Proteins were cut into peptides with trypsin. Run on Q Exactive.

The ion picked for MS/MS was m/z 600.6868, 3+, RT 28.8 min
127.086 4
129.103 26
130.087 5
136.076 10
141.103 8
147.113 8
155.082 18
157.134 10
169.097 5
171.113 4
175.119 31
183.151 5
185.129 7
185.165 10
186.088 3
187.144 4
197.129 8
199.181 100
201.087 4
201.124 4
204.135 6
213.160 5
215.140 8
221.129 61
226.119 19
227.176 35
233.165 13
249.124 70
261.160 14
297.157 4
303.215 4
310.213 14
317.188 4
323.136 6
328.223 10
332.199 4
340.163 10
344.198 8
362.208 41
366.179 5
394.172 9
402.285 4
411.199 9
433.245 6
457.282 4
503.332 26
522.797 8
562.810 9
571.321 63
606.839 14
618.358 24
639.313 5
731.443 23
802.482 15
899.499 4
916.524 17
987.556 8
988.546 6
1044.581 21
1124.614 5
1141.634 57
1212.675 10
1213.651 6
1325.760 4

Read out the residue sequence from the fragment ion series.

Charge 3+ and m/z 600.6868 put the neutral mass of the precursor at 1799.039 Da.

y ladder as read from the C-terminus, with water plus a proton (19.018) as the base:
y1 175.119: +156.101 = R
y2 303.215: +128.096 = K
y3 402.285: +99.070 = V
y4 503.332: +101.047 = T
y5 618.358: +115.026 = D
y6 731.443: +113.085 = L/I
y7 802.482: +71.039 = A
y8 916.524: +114.042 = N
y9 987.556: +71.032 = A
y10 1044.581: +57.025 = G
y11 1141.634: +97.053 = P
y12 1212.675: +71.041 = A
y13 1325.760: +113.085 = L/I
Subtract the last y ion from the whole peptide (MH+): 474.29 = an unassigned stretch

b ladder as read from the N-terminus, with a proton (1.007) as the base:
b2 227.176: +226.169 = tentatively L/I + L/I
b3 328.223: +101.047 = T

From b 328.223, y 1325.760 and the neutral mass: 147.07 = F

Together the steps give [gap 226.169]TFLAPGANALDTVKR, with each open stretch written as its mass. L is written for L/I.

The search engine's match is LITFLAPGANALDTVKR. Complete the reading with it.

The gap of 226.169 is LI, calculated 226.168.
Whole peptide: calculated 1799.031 Da, measured 1799.039.

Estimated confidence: firm
Identified fragments:
m/z 127.086: internal PG-CO
m/z 141.103: internal AP-CO
m/z 155.082: internal PG
m/z 157.134: internal LA-CO
m/z 169.097: internal AP
m/z 175.119: y1
m/z 185.129: internal LA
m/z 186.088: internal AN
m/z 187.144: internal IT-CO
m/z 197.129: internal IT-H2O
m/z 199.181: a2
m/z 201.124: internal TV
m/z 215.140: internal IT
m/z 221.129: internal TF-CO
m/z 226.119: internal APG
m/z 227.176: b2
m/z 233.165: internal FL-CO
m/z 249.124: internal TF
m/z 261.160: internal FL
m/z 297.157: internal APGA
m/z 303.215: y2
m/z 310.213: b3-H2O
m/z 328.223: b3
m/z 332.199: internal FLA
m/z 340.163: internal PGAN
m/z 344.198: internal ITF-H2O
m/z 362.208: internal ITF
m/z 402.285: y3
m/z 411.199: internal PGANA
m/z 433.245: internal TFLA
m/z 457.282: b4-H2O
m/z 503.332: y4
m/z 522.797: y10++
m/z 562.810: y11-NH3++
m/z 571.321: y11++
m/z 606.839: y12++
m/z 618.358: y5
m/z 731.443: y6
m/z 802.482: y7
m/z 899.499: y8-NH3
m/z 916.524: y8
m/z 987.556: y9
m/z 1044.581: y10
m/z 1124.614: y11-NH3
m/z 1141.634: y11
m/z 1212.675: y12
m/z 1325.760: y13